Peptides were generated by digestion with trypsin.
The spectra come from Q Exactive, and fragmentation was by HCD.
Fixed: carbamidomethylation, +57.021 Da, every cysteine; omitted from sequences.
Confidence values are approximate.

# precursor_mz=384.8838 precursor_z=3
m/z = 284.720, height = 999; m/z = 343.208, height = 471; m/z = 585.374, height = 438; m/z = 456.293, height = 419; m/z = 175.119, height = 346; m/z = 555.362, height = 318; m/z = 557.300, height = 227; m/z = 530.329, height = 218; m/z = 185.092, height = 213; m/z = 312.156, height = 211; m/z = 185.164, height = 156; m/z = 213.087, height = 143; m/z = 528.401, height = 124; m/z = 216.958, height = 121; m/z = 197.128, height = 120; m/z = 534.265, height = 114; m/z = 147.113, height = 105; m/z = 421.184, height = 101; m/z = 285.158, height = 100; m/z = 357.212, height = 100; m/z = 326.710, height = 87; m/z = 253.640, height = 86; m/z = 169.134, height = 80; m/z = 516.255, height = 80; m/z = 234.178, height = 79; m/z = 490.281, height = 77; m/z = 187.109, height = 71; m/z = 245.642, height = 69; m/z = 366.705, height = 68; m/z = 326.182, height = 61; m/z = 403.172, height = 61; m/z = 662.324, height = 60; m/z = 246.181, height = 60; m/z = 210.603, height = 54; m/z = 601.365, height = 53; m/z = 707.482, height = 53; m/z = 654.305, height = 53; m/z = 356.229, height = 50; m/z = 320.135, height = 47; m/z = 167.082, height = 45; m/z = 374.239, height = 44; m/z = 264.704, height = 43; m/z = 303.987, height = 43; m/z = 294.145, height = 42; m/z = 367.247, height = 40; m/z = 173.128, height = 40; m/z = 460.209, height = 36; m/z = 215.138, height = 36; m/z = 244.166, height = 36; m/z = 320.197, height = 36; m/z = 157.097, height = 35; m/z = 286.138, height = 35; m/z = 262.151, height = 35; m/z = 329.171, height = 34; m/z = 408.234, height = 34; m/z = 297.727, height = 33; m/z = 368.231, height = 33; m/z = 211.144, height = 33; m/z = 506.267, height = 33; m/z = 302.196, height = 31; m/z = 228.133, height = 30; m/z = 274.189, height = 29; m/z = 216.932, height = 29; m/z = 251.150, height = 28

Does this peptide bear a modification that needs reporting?
No, none to report.

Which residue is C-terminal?
The residue is lysine (K).

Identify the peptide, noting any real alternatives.
EAHTLAGVQVK
Estimated confidence: 0.99

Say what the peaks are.
147.113 y1, 246.181 y2, 320.135 b3-H2O, 356.229 y3-H2O, 357.212 y3-NH3, 374.239 y3, 421.184 b4-H2O, 530.329 y5, 534.265 b5-H2O, 601.365 y6, 662.324 b7-H2O
Probably mixed in: DPVLPAR, 2+, precursor 384.22. Ions: 175.119 y1, 213.087 b2, 312.156 b3, 343.208 y3, 456.293 y4, 555.362 y5